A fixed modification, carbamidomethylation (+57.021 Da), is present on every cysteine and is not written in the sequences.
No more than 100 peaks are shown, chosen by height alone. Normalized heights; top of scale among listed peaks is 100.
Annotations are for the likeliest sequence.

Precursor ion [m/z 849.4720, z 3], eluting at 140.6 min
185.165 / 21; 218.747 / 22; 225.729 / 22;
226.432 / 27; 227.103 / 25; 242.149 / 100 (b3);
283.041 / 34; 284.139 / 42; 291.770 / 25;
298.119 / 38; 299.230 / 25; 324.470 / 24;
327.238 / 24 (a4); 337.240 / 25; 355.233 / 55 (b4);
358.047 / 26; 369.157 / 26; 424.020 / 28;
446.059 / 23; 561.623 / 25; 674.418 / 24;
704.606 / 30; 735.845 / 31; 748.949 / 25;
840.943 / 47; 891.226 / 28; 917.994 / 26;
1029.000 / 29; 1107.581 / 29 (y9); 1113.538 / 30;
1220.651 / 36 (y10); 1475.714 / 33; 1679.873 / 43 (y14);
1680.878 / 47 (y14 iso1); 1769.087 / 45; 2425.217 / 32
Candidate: AGIILVSVNPAYQLQEAEYALRK
Est. probability: 60%

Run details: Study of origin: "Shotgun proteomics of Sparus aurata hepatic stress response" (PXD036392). Taxonomy: Sparus aurata. Recorded for this sample: material: liver; trial: overcrowding; time: 54 days. Digestion enzyme: trypsin. Analysis was carried out on Q Exactive.